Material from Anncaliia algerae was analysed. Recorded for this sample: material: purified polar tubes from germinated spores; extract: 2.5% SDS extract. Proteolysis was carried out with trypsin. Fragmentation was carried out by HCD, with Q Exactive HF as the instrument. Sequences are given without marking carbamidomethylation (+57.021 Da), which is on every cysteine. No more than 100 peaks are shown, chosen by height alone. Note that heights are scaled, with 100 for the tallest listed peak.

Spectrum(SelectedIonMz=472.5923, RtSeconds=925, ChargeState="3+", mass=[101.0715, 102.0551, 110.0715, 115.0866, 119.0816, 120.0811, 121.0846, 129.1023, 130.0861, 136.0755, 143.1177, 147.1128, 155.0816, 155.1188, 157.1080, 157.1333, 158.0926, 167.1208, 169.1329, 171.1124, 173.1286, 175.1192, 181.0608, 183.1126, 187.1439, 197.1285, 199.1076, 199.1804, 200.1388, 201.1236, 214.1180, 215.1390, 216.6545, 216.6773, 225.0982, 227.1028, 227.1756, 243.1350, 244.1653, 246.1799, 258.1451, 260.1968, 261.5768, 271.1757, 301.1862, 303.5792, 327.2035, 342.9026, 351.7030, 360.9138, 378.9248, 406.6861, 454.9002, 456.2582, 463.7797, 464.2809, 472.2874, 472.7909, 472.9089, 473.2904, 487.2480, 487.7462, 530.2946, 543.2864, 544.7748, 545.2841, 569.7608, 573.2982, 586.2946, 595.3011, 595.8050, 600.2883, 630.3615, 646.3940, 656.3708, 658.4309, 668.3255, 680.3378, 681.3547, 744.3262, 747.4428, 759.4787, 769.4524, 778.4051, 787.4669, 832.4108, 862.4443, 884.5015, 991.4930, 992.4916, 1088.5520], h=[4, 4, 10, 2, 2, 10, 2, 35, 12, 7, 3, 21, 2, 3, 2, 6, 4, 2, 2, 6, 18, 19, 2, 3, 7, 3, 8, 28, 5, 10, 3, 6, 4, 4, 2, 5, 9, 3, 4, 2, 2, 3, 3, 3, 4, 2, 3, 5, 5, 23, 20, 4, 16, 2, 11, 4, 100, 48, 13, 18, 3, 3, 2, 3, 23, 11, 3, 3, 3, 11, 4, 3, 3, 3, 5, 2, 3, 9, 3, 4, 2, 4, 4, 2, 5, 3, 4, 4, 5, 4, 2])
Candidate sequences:
1. IITPEEEKESLK 0.99
Calculated mass: 1414.7555 Da
Error: -0.3 ppm
Explained intensity: 24%
Protein's organism: Anncaliia algerae
Precursor neutral mass: 1414.755 Da
Residues the ladder does not order: E6-S10
Ions assigned: 102.0551 imm. E; 129.1023 y1-H2O+; 130.0861 y1-NH3+; 147.1128 y1+; 199.1804 a2+; 227.1756 b2+; 260.1968 y2+; 487.2480 y8-H2O++; 487.7462 y8-H2O++ isotope; 544.7748 y9++; 586.2946 y10-H2O++; 595.3011 y10++; 595.8050 y10++ isotope; 862.4443 y7+; 991.4930 y8+; 992.4916 y8+ isotope; 1088.5520 y9+